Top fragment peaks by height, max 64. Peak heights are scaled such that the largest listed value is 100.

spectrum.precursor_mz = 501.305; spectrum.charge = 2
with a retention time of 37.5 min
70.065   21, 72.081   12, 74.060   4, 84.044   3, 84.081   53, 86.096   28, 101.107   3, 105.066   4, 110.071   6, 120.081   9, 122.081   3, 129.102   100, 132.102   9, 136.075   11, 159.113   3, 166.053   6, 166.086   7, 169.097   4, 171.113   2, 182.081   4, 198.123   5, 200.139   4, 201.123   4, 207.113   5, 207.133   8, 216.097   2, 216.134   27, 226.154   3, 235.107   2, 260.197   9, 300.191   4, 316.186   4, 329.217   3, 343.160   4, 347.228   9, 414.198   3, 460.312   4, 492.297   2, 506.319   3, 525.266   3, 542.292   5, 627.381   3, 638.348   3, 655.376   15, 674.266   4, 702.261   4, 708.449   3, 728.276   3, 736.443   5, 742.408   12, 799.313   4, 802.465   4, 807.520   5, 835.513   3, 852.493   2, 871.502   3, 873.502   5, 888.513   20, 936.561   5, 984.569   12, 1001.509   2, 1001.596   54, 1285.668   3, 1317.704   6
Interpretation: KANEVISKL (99%)
PTMs: none | Formula: C44H80N12O14 | Monoisotopic mass: 1000.5917 Da | Explained intensity: 43% | Backbone bonds with an ion: 6 of 8 | Organism: Homo sapiens | Precursor neutral mass: 1000.595 Da | Order not shown by the fragments: N3-V5
Fragment annotation: {"y1": 132.102, "y2": 260.197, "y3": 347.228, "y4": 460.312, "y7": 802.465, "y8": 873.502, "b2": 200.139, "b5": 542.292, "b6": 655.376, "b7": 742.408, "y3-H2O": 329.217, "b5-NH3": 525.266, "b6-NH3": 638.348, "b8-H2O": 852.493, "a1": 101.107, "a6": 627.381, "precursor-H2O^2": 492.297, "precursor": 1001.596, "int. VIS": 300.191, "int. NEV": 343.160, "int. ANEV": 414.198, "imm(V)": 72.081, "imm(E-H2O)": 84.044, "imm(K-NH3)": 84.081, "imm(L/I)": 86.096}

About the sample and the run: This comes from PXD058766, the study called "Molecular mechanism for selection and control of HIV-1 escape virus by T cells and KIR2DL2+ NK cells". Organisms in this study: Homo sapiens and Human immunodeficiency virus 1. Protease: none. Note that the instrument was Q Exactive HF.